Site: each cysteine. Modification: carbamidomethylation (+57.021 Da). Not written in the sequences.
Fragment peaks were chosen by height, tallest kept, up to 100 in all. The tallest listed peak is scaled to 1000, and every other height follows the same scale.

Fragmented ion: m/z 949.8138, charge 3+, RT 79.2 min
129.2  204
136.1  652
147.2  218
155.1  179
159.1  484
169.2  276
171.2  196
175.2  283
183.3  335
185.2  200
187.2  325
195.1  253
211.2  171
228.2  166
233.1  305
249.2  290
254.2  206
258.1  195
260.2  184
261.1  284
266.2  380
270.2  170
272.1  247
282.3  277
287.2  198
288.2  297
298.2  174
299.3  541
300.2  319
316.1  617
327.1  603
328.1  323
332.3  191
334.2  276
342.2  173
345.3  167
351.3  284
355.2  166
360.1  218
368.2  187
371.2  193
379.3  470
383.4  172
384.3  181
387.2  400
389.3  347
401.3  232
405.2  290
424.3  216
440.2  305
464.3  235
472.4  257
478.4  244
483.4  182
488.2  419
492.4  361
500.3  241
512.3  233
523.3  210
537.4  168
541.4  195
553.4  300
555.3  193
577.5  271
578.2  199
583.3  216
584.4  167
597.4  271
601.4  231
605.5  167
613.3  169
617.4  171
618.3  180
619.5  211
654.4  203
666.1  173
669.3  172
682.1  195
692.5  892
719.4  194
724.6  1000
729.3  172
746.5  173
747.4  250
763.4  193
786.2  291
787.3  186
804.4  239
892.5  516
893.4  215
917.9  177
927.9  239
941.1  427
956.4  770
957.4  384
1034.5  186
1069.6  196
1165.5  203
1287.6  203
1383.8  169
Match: EGM[Oxidation]ALTQGPVTGELPPALLPIEEHGM[Oxidation]K
Confidence: 0.99
Modifications: oxidation on M3 and oxidation on M26
Elemental formula: C124H203N31O41S2
Calculated monoisotopic mass: 2846.4194 Da
Precursor error: +0.1 ppm
Share of listed intensity explained: 28%
Bonds covered: 15 of 26
Precursor neutral mass: 2846.420 Da
Order taken from the database: E1-G2, L5-T6, P9-E13, P15-L18, P20-I21, G25-M26
Marked peaks: y1 +K (147.2), y3 +GM[Oxidation] (351.3), y4 +H (488.2), y5 +E (617.4), y6 +E (746.5), y8 +PI (956.4), y9 +L (1069.6), y13^2+ (724.6), b2 +EG (187.2), b3 +M[Oxidation] (334.2), b4 +A (405.2), b6 +LT (619.5), b7 +Q (747.4), b8 +G (804.4), b13 (1287.6), y1-H2O (129.2), b3-H2O (316.1), b4-H2O (387.2), b6-H2O (601.4), a2 (159.1), b7-H2O or y6-NH3 (729.3), y22^2+ or y10-NH3 (1165.5), y8 M+1 (957.4)

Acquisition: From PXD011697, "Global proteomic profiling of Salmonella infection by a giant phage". Species: Salmonella phage SPN3US. The sample was digested using trypsin. MS instrument: Orbitrap Fusion Lumos. Fragment masses are of low resolution, good to about 0.5 m/z.